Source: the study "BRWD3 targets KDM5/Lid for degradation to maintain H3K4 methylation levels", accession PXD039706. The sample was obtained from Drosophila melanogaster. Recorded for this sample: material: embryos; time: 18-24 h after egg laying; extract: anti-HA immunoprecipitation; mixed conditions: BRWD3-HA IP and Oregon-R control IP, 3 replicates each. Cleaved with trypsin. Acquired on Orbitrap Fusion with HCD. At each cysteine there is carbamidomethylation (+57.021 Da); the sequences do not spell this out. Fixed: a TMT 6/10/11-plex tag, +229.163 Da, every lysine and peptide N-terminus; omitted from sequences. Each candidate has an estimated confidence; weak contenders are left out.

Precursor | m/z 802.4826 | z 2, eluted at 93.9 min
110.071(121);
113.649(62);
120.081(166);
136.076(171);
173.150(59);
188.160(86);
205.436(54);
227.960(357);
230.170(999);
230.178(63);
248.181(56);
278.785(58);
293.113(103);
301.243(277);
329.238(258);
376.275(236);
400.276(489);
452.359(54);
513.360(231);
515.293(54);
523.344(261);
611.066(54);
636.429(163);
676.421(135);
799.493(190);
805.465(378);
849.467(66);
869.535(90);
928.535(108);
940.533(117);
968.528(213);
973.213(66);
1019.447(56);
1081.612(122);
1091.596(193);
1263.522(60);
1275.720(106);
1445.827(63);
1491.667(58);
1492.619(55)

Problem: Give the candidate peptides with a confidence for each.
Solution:
* VAIYEYLFK - 0.99

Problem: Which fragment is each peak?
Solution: {"immonium F": 120.081, "immonium Y": 136.076, "intact tag": 230.170, "internal YE": 293.113, "a(1)": 301.243, "b(1)": 329.238, "y(1)": 376.275, "b(2)": 400.276, "b(3)": 513.360, "y(2)": 523.344, "y(3)": 636.429, "b(4)": 676.421, "y(4)": 799.493, "b(5)": 805.465, "y(5)": 928.535, "a(6)": 940.533, "b(6)": 968.528, "b(7)": 1081.612, "y(6)": 1091.596, "y(8)": 1275.720}

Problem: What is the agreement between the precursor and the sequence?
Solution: Using the theoretical m/z of 802.4786, one obtains an error of +4.9 ppm.

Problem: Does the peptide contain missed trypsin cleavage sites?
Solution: It has none.

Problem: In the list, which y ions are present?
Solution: y1, y2, y3, y4, y5, y6 and y8.